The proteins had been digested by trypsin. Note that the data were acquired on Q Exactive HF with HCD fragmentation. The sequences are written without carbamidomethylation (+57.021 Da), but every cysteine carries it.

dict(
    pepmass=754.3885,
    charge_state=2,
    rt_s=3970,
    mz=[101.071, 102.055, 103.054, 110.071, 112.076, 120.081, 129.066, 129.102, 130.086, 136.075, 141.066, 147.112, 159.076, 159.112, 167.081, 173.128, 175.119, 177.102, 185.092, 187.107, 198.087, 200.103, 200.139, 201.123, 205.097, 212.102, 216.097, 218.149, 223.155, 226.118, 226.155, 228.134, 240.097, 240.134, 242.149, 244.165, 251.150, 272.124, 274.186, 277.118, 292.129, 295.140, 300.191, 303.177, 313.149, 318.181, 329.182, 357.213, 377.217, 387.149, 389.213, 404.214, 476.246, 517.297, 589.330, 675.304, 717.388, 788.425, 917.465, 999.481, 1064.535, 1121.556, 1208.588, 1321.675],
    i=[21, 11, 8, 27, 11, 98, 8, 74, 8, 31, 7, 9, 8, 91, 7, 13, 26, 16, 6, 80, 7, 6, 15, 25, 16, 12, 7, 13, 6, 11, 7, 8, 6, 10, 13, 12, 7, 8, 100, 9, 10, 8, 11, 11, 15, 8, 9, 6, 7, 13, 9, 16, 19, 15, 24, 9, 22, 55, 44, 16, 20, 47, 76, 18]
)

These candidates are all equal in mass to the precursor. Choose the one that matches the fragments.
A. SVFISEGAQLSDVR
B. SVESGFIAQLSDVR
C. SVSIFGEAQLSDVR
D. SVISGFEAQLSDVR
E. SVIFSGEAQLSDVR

Selected: D, SVISGFEAQLSDVR.

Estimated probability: 0.99
Labelled peaks: y1 (175.12), y2 (274.19), y3 (389.21), y4 (476.25), y5 (589.33), y6 (717.39), y7 (788.43), y8 (917.47), y9 (1064.54), y10 (1121.56), y11 (1208.59), y12 (1321.68), b2 (187.11), b3 (300.19), a2 (159.11), internal IS-CO (173.13), internal GF-CO (177.10), internal AQ (200.10), internal IS (201.12), internal GF (205.10), internal QL (242.15), internal FE (277.12), internal SGF (292.13), internal QLS (329.18), internal VISG (357.21), imm(Q) (101.07), imm(E) (102.06), imm(F) (120.08)